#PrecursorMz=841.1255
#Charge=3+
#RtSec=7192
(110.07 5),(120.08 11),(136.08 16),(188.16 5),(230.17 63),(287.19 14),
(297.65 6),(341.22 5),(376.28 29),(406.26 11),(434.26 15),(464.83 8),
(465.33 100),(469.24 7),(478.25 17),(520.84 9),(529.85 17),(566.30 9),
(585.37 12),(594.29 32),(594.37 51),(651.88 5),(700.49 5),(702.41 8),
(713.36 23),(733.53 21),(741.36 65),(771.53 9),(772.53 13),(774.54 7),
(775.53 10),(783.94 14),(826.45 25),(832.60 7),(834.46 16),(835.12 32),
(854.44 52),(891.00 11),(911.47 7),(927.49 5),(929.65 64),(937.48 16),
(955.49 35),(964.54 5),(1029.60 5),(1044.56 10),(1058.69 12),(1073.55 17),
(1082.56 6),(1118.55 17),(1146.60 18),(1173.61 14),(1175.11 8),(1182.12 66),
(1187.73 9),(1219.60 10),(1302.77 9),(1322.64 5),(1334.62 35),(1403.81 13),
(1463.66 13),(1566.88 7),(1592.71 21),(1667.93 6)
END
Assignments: F immonium 120.08; Y immonium 136.08; intact tag 230.17; b1 287.19; y1 376.28; a2 406.26; b2 434.26; y4^2 465.33; y5-H2O^2 520.84; y5^2 529.85; a3 566.30; y6-H2O^2 585.37; b3 594.29; y6^2 594.37; y7^2 651.88; y8^2 702.41; a4 713.36; y2 733.53; b4 741.36; y9^2 783.94; a5 826.45; y3 832.60; y10^2 834.46; p-H2O^3 835.12; b5 854.44; y11^2 891.00; a6 927.49; y4 929.65; b6-H2O 937.48; b6 955.49; y12^2 964.54; y13^2 1044.56; y5 1058.69; b14^2 1073.55; b7 1118.55; y6 1187.73; b8 1219.60; y7 1302.77; b9 1334.62; y8 1403.81; b10 1463.66; y9 1566.88; b11 1592.71; y10 1667.93
ID: (+229.16)-GFC(+57.02)FITYTDEEPVK(+229.16)K(+229.16)
Est. probability: 99%
Not ruled out: -
Cleavages seen: 14 of 14
Stretches of unproven order: none

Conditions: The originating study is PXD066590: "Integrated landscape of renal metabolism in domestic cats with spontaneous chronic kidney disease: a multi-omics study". Derived from Felis catus. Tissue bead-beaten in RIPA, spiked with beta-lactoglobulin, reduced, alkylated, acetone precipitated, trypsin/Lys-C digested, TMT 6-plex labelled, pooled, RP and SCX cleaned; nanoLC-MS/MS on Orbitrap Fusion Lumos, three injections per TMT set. Sample conditions: material: kidney medulla. The proteins underwent trypsin digestion. Instrument of acquisition: Orbitrap Fusion Lumos.